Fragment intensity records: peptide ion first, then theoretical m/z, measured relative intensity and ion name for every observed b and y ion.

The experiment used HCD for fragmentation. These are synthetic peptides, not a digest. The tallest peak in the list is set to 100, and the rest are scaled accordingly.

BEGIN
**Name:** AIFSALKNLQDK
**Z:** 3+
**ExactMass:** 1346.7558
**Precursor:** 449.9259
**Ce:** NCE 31
147.113|39.99 [y1+]
185.128|68.02 [b2+]
262.140|42.99 [y2+]
332.197|3.00 [b3+]
373.214|6.00 [y6++]
390.198|31.01 [y3+]
419.229|9.00 [b4+]
429.756|29.00 [y7++]
465.274|29.00 [y8++]
490.266|5.00 [b5+]
503.282|100.00 [y4+]
508.790|25.00 [y9++]
582.325|34.01 [y10++]
745.420|100.00 [y6+]
858.504|56.98 [y7+]
929.541|68.99 [y8+]
1016.573|58.01 [y9+]
END

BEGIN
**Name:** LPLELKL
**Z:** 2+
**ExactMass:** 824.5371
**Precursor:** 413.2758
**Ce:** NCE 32
132.102|18.99 [y1+]
211.144|47.00 [b2+]
260.197|41.99 [y2+]
324.228|3.00 [b3+]
347.729|4.00 [b6++]
356.734|100.00 [y6++]
373.281|30.00 [y3+]
453.271|48.00 [b4+]
502.324|30.00 [y4+]
615.408|39.99 [y5+]
694.450|3.00 [b6+]
712.460|32.01 [y6+]
END

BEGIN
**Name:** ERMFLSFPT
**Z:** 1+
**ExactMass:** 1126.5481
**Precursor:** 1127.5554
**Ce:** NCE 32
217.118|42.99 [y2+]
286.151|35.01 [b2+]
364.187|22.00 [y3+]
417.191|18.01 [b3+]
677.344|25.00 [b5+]
764.376|34.01 [b6+]
911.444|54.98 [b7+]
998.513|100.00 [y8+]
1008.497|37.99 [b8+]
END

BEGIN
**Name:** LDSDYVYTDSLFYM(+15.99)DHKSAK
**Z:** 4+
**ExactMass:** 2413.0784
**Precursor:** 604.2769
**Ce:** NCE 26
147.113|6.00 [y1+]
229.118|18.01 [b2+]
305.182|9.00 [y3+]
316.150|2.00 [b3+]
416.703|2.00 [y7++]
419.210|2.00 [y10+++]
431.177|12.00 [b4+]
433.277|3.00 [y4+]
498.234|13.00 [y8++]
520.245|5.00 [y13+++]
570.336|9.00 [y5+]
571.769|40.99 [y9++]
574.599|12.00 [y14+++]
594.241|38.99 [b5+]
628.311|18.01 [y10++]
671.827|41.99 [y11++]
685.363|5.00 [y6+]
693.309|45.00 [b6+]
729.340|73.00 [y12++]
779.864|100.00 [y13++]
832.398|6.00 [y7+]
856.372|13.00 [b7+]
861.396|85.99 [y14++]
910.930|7.00 [y15++]
992.461|5.00 [y16++]
995.461|9.00 [y8+]
1142.530|11.00 [y9+]
END

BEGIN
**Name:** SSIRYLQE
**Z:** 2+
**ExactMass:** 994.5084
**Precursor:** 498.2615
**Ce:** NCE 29
148.060|50.00 [y1+]
175.071|17.00 [b2+]
276.119|7.00 [y2+]
360.706|7.00 [b6++]
444.257|21.00 [b4+]
607.320|33.01 [b5+]
708.367|22.00 [y5+]
720.404|100.00 [b6+]
821.452|23.00 [y6+]
848.462|52.98 [b7+]
END

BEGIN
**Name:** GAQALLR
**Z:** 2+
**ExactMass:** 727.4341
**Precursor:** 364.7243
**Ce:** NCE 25
129.066|34.01 [b2+]
175.119|27.00 [y1+]
257.124|15.00 [b3+]
288.203|27.00 [y2+]
300.695|7.00 [y5++]
328.162|6.00 [b4+]
336.214|1.00 [y6++]
401.287|35.01 [y3+]
472.324|100.00 [y4+]
600.383|58.98 [y5+]
END

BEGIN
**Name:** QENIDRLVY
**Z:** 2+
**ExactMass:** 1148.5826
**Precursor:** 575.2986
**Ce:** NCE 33
182.081|62.01 [y1+]
258.108|18.99 [b2+]
281.150|14.00 [y2+]
372.151|9.00 [b3+]
378.685|11.00 [b6++]
435.227|10.00 [b7++]
484.762|22.00 [b8++]
550.335|33.01 [y4+]
665.362|83.98 [y5+]
756.363|10.00 [b6+]
778.446|36.01 [y6+]
869.448|14.00 [b7+]
892.489|100.00 [y7+]
968.516|8.00 [b8+]
1021.531|21.00 [y8+]
END